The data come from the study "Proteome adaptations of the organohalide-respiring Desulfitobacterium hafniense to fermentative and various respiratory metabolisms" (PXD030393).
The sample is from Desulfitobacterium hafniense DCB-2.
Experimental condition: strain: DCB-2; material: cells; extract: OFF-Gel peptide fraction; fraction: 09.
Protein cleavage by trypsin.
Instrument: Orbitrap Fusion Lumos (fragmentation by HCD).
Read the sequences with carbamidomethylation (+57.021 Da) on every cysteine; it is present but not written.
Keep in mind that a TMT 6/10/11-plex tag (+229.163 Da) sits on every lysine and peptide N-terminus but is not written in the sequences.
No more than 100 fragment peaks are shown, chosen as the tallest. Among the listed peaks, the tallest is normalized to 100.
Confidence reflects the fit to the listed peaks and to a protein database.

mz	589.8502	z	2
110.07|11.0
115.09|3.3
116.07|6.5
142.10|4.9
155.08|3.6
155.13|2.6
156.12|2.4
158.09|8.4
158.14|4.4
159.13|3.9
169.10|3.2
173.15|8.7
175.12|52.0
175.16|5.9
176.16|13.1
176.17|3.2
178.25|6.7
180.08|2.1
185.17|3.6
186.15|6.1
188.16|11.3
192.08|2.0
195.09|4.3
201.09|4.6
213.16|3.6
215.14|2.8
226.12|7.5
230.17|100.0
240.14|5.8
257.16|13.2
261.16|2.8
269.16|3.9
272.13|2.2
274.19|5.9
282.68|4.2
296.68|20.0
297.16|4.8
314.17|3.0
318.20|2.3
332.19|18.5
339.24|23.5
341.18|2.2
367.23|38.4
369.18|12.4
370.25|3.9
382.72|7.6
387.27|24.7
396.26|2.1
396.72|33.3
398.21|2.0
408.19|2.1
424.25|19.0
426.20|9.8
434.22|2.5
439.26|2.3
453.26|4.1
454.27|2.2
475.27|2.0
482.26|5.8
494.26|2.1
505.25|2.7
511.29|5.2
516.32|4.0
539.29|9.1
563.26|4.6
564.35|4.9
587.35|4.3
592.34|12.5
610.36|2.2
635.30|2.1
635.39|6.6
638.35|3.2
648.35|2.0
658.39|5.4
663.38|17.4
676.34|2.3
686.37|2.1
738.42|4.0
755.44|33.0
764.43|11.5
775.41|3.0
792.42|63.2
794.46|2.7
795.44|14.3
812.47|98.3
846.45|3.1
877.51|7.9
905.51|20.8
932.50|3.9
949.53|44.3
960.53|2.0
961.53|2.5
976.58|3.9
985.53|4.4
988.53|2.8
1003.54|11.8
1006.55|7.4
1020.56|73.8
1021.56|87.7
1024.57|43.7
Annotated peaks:
175.12,y1 +R
274.19,y2 +V
387.27,y3 +I
516.32,y4 +E
587.35,y5 +A
658.39,y6 +A
755.44,y7 +P
812.47,y8 +G
367.23,b1 +H
424.25,b2 +G
592.34,b4 +PA
296.68,b4²⁺
663.38,b5 +A
332.19,b5²⁺
792.42,b6 +E
396.72,b6²⁺
905.51,b7 +I
453.26,b7²⁺
158.09,y1-NH3
257.16,y2-NH3
370.25,y3-NH3
738.42,y7-NH3
794.46,y8-H2O
795.44,y8-NH3
339.24,a1
396.26,a2
564.35,a4
635.39,a5
764.43,a6
877.51,a7
155.08,internal-GP
169.10,internal-PA
185.17,internal-IV-CO
201.09,internal-AE
213.16,internal-IV
226.12,internal-GPA
240.14,internal-PAA
272.13,internal-AAE
297.16,internal-GPAA
314.17,internal-AEI
369.18,internal-PAAE
482.26,internal-PAAEI
110.07,H immonium
230.17,whole tag
ID: HGPAAEIVR (near certain, 99%)
Mods: only the fixed ones
Calculated mass: 1177.6770 Da
Precursor error: +7.5 ppm
Bonds covered: 8 of 8
Protein: RNA binding S1 domain protein (Dhaf_1388, B8G2C6)
Location: 253-261
Organism: Desulfitobacterium hafniense
Precursor neutral mass: 1177.686 Da